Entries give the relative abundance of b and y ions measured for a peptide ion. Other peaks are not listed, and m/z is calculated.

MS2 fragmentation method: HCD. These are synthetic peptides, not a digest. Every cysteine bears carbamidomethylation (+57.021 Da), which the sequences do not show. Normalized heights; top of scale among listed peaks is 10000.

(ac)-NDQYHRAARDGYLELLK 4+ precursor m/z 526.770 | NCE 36
147.11 = 10000 "y1"
260.20 = 4299 "y2"
272.09 = 3101 "b2"
373.28 = 2500 "y3"
423.86 = 600 "b10³⁺"
468.94 = 1300 "y12³⁺"
502.32 = 1100 "y4"
514.62 = 1600 "y13³⁺"
568.98 = 3201 "y14³⁺"
577.78 = 500 "b9²⁺"
589.33 = 800 "y10²⁺"
611.66 = 2600 "y15³⁺"
624.85 = 800 "y11²⁺"
635.29 = 1300 "b10²⁺"
650.01 = 5498 "y16³⁺"
745.33 = 1500 "b12²⁺"
801.87 = 900 "b13²⁺"
835.49 = 3999 "y7"
866.40 = 5400 "b14²⁺"
922.94 = 800 "b15²⁺"

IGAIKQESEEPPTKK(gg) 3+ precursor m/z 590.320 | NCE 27
171.11 = 1000 "b2"
242.15 = 800 "b3"
294.18 = 400 "y4²⁺"
342.71 = 10000 "y5²⁺"
355.23 = 400 "b4"
389.25 = 200 "y2"
414.23 = 300 "b8²⁺"
478.76 = 700 "b9²⁺"
490.30 = 300 "y3"
543.28 = 1100 "b10²⁺"
587.35 = 3301 "y4"
591.80 = 300 "b11²⁺"
611.39 = 200 "b6"
684.40 = 7798 "y5"
707.86 = 800 "y11²⁺"
740.43 = 600 "b7"
764.40 = 500 "y12²⁺"
799.92 = 700 "y13²⁺"
813.45 = 500 "y6"
827.46 = 600 "b8"
828.43 = 3701 "y14²⁺"
942.49 = 300 "y7"
956.50 = 1700 "b9"
1085.55 = 2900 "b10"
1158.56 = 100 "y9"

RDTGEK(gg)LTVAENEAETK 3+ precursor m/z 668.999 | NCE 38
147.11 = 1300 "y1"
248.16 = 3201 "y2"
272.14 = 1100 "b2"
373.18 = 1300 "b3"
377.20 = 1100 "y3"
401.20 = 1600 "b6²⁺"
430.20 = 1200 "b4"
448.24 = 3701 "y4"
457.74 = 500 "b7²⁺"
508.26 = 1000 "b8²⁺"
559.25 = 10000 "b5"
577.28 = 3899 "y5"
691.33 = 2900 "y6"
801.38 = 5000 "b6"
820.37 = 2600 "y7"
891.41 = 7900 "y8"
914.47 = 2000 "b7"
990.47 = 2700 "y9"
1015.52 = 600 "b8"
1091.52 = 2600 "y10"

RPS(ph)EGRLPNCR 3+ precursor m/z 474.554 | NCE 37
175.12 = 3601 "y1"
254.16 = 6001 "b2"
273.63 = 1899 "y4²⁺"
335.15 = 500 "y2"
382.17 = 600 "b6²⁺"
436.73 = 7300 "y7²⁺"
449.19 = 1500 "y3"
501.25 = 1600 "y8²⁺"
546.25 = 10000 "y4"
659.33 = 3201 "y5"

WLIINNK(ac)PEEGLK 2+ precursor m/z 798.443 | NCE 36
147.11 = 700 "y1"
260.20 = 200 "y2"
300.17 = 9199 "b2"
317.22 = 1200 "y3"
413.25 = 1500 "b3"
446.26 = 1700 "y4"
575.30 = 400 "y5"
672.36 = 10000 "y6"
842.46 = 1400 "y7"
956.50 = 1000 "y8"
1070.55 = 2300 "y9"
1183.63 = 1700 "y10"
1279.67 = 100 "b10"
1296.72 = 800 "y11"

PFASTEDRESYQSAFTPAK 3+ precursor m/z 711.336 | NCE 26
147.11 = 233 "y1"
245.13 = 2791 "b2"
315.20 = 1395 "y3"
316.17 = 1163 "b3"
403.20 = 233 "b4"
416.25 = 465 "y4"
563.32 = 233 "y5"
634.36 = 233 "y6"
692.85 = 465 "y12²⁺"
706.31 = 698 "b12²⁺"
721.39 = 698 "y7"
750.36 = 698 "y13²⁺"
814.88 = 465 "y14²⁺"
849.45 = 233 "y8"
865.41 = 1163 "y15²⁺"
908.92 = 3257 "y16²⁺"
944.44 = 10000 "y17²⁺"
1017.97 = 4419 "y18²⁺"

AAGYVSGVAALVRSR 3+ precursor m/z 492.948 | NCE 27
143.08 = 2000 "b2"
200.10 = 900 "b3"
363.17 = 700 "b4"
386.74 = 200 "y7²⁺"
436.28 = 200 "y8²⁺"
462.23 = 300 "b5"
464.79 = 1700 "y9²⁺"
508.30 = 7998 "y10²⁺"
557.84 = 7998 "y11²⁺"
639.37 = 1500 "y12²⁺"
667.88 = 10000 "y13²⁺"
703.40 = 1000 "y14²⁺"

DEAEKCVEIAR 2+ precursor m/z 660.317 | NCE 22
175.12 = 600 "y1"
245.08 = 2300 "b2"
316.11 = 2400 "b3"
359.24 = 2000 "y3"
438.24 = 2300 "y7²⁺"
445.16 = 3601 "b4"
488.28 = 1600 "y4"
502.76 = 2400 "y8²⁺"
538.28 = 10000 "y9²⁺"
587.35 = 1801 "y5"
602.80 = 7300 "y10²⁺"
733.28 = 700 "b6"
747.38 = 6802 "y6"
875.48 = 3501 "y7"
961.39 = 1801 "b8"
1004.52 = 900 "y8"
1075.56 = 600 "y9"

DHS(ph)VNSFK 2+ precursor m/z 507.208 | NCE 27
147.11 = 4900 "y1"
253.09 = 9199 "b2"
294.18 = 1700 "y2"
381.21 = 1600 "y3"
420.09 = 1100 "b3"
449.69 = 10000 "y7²⁺"
495.26 = 1801 "y4"
519.16 = 400 "b4"
594.32 = 1899 "y5"
633.20 = 1600 "b5"
720.23 = 1200 "b6"
761.32 = 6099 "y6"
867.30 = 500 "b7"

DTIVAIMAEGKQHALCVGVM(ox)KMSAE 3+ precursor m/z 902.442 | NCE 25
330.17 = 5000 "b3"
429.23 = 5000 "b4"
500.27 = 5000 "b5"
613.36 = 2500 "b6"
733.38 = 2500 "b14²⁺"
868.39 = 2500 "y8"
881.43 = 10000 "y16²⁺"
981.47 = 5000 "y18²⁺"
1046.99 = 5000 "y19²⁺"
1103.53 = 5000 "y20²⁺"
1139.05 = 5000 "y21²⁺"
1188.58 = 2500 "y22²⁺"

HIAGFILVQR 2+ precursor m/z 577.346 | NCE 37
175.12 = 800 "y1"
251.15 = 2700 "b2"
303.18 = 300 "y2"
322.19 = 200 "b3"
402.25 = 200 "y3"
515.33 = 400 "y4"
526.28 = 200 "b5"
628.41 = 400 "y5"
639.36 = 200 "b6"
752.45 = 100 "b7"
775.48 = 300 "y6"
832.50 = 1700 "y7"
903.54 = 10000 "y8"
1016.63 = 2600 "y9"

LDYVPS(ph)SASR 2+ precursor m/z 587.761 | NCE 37
175.12 = 5498 "y1"
229.12 = 10000 "b2"
262.15 = 800 "y2"
333.19 = 1801 "y3"
342.64 = 2500 "y6²⁺"
392.18 = 5898 "b3"
531.22 = 9902 "y9²⁺"
588.30 = 2000 "b5"
684.27 = 5200 "y6"

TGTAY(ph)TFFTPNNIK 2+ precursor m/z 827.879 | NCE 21
147.11 = 800 "y1"
260.12 = 600 "b3"
260.20 = 600 "y2"
331.16 = 1200 "b4"
574.19 = 3799 "b5"
585.34 = 10000 "y5"
675.24 = 1400 "b6"
686.38 = 9102 "y6"
698.32 = 1600 "y11²⁺"
748.84 = 2800 "y12²⁺"
822.31 = 1500 "b7"
833.45 = 4500 "y7"
969.38 = 3899 "b8"
980.52 = 3501 "y8"
1070.42 = 3799 "b9"
1081.57 = 5298 "y9"
1324.60 = 3101 "y10"
1508.65 = 600 "b13"

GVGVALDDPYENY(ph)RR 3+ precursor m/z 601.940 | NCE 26
157.10 = 1200 "b2"
175.12 = 100 "y1"
214.12 = 1000 "b3"
313.19 = 600 "b4"
384.22 = 200 "b5"
539.23 = 3201 "y7²⁺"
596.74 = 1300 "y8²⁺"
654.26 = 2000 "y9²⁺"
710.80 = 3101 "y10²⁺"
746.32 = 10000 "y11²⁺"
795.85 = 600 "y12²⁺"
815.35 = 100 "b14²⁺"
824.36 = 6699 "y13²⁺"
1077.45 = 400 "y7"